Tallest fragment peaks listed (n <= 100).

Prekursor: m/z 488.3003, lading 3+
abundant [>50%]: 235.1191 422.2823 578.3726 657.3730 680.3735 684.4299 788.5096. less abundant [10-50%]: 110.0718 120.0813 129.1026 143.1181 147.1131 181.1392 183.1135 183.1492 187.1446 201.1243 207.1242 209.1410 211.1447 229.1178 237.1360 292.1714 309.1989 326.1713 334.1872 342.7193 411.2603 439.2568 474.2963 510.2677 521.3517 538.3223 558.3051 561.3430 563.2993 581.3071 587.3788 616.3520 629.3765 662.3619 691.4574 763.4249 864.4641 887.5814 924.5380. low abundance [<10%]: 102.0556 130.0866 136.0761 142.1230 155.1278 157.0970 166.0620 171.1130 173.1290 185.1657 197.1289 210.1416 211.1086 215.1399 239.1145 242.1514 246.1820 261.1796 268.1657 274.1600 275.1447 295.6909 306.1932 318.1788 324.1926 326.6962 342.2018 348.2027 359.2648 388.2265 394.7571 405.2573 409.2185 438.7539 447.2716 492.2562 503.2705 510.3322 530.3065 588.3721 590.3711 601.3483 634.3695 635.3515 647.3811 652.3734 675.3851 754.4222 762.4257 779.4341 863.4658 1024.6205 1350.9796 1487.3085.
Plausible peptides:
* EVLPHVPLGVIQR[Label:13C(6)] | near certain
Modifications: a heavy SILAC label on R13
Elemental formula: C61[13C]6H113N19O17
Calculated monoisotopic mass: 1461.8763 Da
Mass error: +1.9 ppm
Cleavages seen: 11 of 12
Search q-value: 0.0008
Taxon: Homo sapiens
Explained peaks: a1 (102.0556), immonium H (110.0718), int(GV-CO) (129.1026), int(LG-CO) (143.1181), int(GV) (157.0970), int(LG) (171.1130), y1 (181.1392), int(LP-CO) (183.1492), int(VP) (197.1289), a2 (201.1243), int(PH-CO) (207.1242), int(HV-CO) (209.1410), b2-H2O (211.1086), int(LP) (211.1447), b2 (229.1178), int(PH) (235.1191), int(HV) (237.1360), int(IQ) (242.1514), y4++ (261.1796), int(PLG) (268.1657), y2-NH3 (292.1714), y2 (309.1989), b3-H2O (324.1926), int(PHV) (334.1872), b3 (342.2018), int(LPH) (348.2027), y7++ (394.7571), y3-NH3 (405.2573), a4 (411.2603), y3 (422.2823), b4 (439.2568), int(VLPH) (447.2716), y4 (521.3517), b5-H2O (558.3051), y10++ (561.3430), y5 (578.3726), int(PHVPLG) (601.3483), b6-H2O (657.3730), b6 (675.3851), y6 (691.4574), b7-H2O (754.4222), y7 (788.5096), y8 (887.5814), b9-H2O (924.5380)

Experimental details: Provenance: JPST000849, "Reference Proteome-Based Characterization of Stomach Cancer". Derived from Homo sapiens. Sample conditions: strain: SNU-1; material: cells; health: stomach cancer; fraction: fraction 7. Protein cleavage by trypsin. Instrument: Q Exactive, HCD.